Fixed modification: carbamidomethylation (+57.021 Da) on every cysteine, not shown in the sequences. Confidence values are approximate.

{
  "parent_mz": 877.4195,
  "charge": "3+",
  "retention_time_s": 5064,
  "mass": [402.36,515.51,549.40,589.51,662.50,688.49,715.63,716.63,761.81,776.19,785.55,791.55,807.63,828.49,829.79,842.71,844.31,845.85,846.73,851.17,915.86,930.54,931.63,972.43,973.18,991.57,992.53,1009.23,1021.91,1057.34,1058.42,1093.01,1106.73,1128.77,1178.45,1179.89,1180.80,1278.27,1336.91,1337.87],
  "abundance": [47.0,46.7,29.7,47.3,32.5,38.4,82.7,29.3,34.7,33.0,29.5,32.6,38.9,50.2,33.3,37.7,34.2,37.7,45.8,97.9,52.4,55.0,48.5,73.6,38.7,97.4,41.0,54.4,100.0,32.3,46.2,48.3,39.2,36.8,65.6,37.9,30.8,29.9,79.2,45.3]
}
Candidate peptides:
1) LYVAAAVIESPGGEMEEAELTSWR + a sodium ion in place of a proton (+21.982 Da) (site open) (40%)
Observed mass: 2629.237 Da
Ion assignments: y4 549.40; y5 +L 662.50; y6 +E 791.55; y8 +EA 991.57; y14 2+ 807.63; y15 2+ +S 851.17; y16 2+ +E 915.86; y18 2+ +VI 1021.91; y19 2+ +A 1057.34; b6 589.51; b7 +V 688.49; b9 +IE 930.54; y8 M+1 992.53

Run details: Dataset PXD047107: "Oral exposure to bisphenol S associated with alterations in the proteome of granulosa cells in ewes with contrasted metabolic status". Organism(s): Ovis aries. Sample details: strain: Ile-de-France; material: granulosa cells from preovulatory follicles; fraction: gel band 1. Digestion was done with trypsin. These spectra were measured on LTQ Orbitrap Velos. Low-resolution MS/MS; allow 0.5 m/z on fragment masses.